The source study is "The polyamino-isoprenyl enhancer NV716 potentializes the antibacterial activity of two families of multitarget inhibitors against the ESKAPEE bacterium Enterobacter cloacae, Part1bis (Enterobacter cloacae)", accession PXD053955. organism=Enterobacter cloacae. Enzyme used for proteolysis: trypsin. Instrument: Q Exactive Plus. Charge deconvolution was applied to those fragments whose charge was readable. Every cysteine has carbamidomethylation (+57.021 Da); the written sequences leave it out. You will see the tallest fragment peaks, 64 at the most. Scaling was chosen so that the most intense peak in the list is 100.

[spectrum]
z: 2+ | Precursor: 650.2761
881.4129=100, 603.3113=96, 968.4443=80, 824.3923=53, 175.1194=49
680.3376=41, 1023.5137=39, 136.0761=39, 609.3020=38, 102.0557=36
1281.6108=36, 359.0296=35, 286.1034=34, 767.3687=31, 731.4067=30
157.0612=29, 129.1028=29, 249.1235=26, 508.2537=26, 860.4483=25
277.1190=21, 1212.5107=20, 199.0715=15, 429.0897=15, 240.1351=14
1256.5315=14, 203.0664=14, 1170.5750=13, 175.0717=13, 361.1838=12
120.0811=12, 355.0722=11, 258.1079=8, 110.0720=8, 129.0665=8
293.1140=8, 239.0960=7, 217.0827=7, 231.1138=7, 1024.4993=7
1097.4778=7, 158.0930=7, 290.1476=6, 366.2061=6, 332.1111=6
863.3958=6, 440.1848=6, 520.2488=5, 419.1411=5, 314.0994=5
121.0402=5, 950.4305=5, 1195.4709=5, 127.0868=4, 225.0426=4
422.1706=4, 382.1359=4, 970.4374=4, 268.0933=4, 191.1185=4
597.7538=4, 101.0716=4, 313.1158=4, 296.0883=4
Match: SS[Formyl]ESGGSATFADR [low] or [Formyl]-SSESGGSATFADR [very low] or S[Formyl]SESGGSATFADR [very low]
Same sequence; the site is what is uncertain.
Neutral mass: 1298.538 Da
Fragment assignments under the best match: {"y9": 881.41, "y10": 968.44, "y8": 824.39, "y1": 175.12, "y6": 680.34, "y5": 609.30, "imm. E": 102.06, "y7": 767.37, "int TF": 249.12, "y4": 508.25, "y12": 1212.51, "int ES-18": 199.07, "b2": 203.07, "a2": 175.07, "y3": 361.18, "imm. F": 120.08, "int ES": 217.08, "int TF-18": 231.11, "y11": 1097.48, "y1-17": 158.09, "y2": 290.15, "b3": 332.11, "y9-18": 863.40, "b4": 419.14, "b3-18": 314.10, "y10-18": 950.43, "y12-18^2": 597.75}